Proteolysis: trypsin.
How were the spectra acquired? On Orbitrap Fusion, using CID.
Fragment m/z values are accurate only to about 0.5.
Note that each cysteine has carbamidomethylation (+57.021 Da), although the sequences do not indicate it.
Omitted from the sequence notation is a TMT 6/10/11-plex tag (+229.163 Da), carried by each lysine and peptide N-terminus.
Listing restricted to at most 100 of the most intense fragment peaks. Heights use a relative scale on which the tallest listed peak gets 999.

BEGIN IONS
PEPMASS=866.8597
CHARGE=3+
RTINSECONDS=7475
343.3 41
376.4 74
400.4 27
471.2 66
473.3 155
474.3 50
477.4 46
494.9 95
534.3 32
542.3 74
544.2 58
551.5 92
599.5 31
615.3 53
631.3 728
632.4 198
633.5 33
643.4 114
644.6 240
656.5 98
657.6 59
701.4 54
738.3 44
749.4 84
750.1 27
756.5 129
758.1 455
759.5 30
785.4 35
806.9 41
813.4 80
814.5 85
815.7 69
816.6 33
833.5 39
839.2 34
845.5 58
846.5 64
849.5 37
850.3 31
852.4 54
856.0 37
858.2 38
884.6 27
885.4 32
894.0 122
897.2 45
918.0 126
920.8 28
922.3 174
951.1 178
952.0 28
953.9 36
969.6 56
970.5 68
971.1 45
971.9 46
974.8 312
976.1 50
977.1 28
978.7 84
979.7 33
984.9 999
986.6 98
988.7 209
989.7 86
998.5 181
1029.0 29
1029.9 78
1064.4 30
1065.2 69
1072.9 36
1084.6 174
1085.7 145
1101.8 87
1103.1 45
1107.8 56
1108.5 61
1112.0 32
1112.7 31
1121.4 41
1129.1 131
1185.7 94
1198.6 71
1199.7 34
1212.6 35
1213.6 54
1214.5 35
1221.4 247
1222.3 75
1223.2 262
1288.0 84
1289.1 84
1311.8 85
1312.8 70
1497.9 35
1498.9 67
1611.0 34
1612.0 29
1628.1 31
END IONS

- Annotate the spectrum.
  376.4 -> y1, 477.4 -> y2, 631.3 -> y4, 988.7 -> y5, 494.9 -> y5++, 1101.8 -> y6, 551.5 -> y6++, 644.6 -> y7++, 758.1 -> y9++, 815.7 -> y10++, 894.0 -> y12++, 922.3 -> y13++, 978.7 -> y14++, 1129.1 -> y18++, 343.3 -> b1, 400.4 -> b2, 542.3 -> b4, 643.4 -> b5, 756.5 -> b6, 969.6 -> b9, 1084.6 -> b10, 1198.6 -> b11, 1311.8 -> b12, 656.5 -> b12++, 1611.0 -> b14, 984.9 -> b15++, 632.4 -> y4 isotope, 989.7 -> y5 isotope, 1085.7 -> b10 isotope, 1199.7 -> b11 isotope, 1312.8 -> b12 isotope

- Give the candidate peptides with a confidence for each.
  1. LGAATLGGVDNIWIKPGTK (99%)

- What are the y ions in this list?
  y1, y2, y4, y5, y6, y7, y9, y10, y12, y13, y14 and y18.